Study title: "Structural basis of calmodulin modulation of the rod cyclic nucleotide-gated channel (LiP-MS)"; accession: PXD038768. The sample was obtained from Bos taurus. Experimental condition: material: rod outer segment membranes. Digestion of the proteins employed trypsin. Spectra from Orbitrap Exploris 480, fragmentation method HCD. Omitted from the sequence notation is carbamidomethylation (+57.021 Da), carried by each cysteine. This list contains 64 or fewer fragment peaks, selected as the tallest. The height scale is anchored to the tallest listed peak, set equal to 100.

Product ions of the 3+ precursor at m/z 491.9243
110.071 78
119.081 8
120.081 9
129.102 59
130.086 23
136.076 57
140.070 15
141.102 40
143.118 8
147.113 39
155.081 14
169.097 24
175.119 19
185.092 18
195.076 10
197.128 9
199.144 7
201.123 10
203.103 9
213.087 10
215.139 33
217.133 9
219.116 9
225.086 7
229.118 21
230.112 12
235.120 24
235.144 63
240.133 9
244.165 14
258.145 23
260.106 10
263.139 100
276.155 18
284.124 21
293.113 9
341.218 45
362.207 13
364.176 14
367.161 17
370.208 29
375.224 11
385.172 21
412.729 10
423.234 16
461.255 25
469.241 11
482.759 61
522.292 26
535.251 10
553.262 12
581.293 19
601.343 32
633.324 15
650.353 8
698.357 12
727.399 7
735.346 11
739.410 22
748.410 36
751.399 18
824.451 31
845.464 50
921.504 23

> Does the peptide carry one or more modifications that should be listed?
Nope.

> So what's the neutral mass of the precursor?
1472.751 Da, i.e. (m/z − 1.00728) × 3.

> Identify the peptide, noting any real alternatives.
PAPGETPPEEKPPK (high, 99%)

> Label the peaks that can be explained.
| m/z | ion |
|---|---|
| 147.11 | y1 |
| 244.17 | y2 |
| 341.22 | y3 |
| 727.40 | y6 |
| 824.45 | y7 |
| 412.73 | y7(2+) |
| 921.50 | y8 |
| 461.26 | y8(2+) |
| 169.10 | b2 |
| 553.26 | b6 |
| 129.10 | y1-H2O |
| 130.09 | y1-NH3 |
| 535.25 | b6-H2O |
| 141.10 | a2 |
| 284.12 | internal PGE |
| 385.17 | internal PGET |
| 581.29 | internal PPEEK |